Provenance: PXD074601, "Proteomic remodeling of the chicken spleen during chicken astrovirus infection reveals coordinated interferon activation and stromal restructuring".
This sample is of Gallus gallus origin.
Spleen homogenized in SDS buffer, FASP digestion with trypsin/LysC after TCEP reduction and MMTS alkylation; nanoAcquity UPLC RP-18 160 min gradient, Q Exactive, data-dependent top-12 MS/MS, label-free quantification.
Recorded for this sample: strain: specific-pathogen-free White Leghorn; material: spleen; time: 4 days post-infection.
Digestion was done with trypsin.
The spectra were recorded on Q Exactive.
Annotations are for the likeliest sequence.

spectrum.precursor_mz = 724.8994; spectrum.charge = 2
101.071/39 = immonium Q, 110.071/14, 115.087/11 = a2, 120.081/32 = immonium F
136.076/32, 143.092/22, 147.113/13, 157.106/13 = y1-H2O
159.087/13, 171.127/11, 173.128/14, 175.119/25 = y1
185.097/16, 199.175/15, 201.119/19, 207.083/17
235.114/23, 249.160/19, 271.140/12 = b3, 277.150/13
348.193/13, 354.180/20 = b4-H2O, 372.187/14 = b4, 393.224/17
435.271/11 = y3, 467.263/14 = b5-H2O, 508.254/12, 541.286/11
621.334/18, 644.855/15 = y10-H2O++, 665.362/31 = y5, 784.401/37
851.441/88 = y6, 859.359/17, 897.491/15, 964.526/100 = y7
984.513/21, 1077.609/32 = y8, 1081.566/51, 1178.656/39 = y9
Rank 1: AAQTLLWTELFR, 0.99
Modified residues: none; Formula: C68H105N17O18; Calculated monoisotopic mass: 1447.7823 Da; Precursor mass error: +1.3 ppm; Matched intensity: 52%; Bond coverage: 7 of 11; Organism: Gallus gallus; Observed mass: 1447.784 Da; Order taken from the database: A1-Q3, T8-E9, L10-F11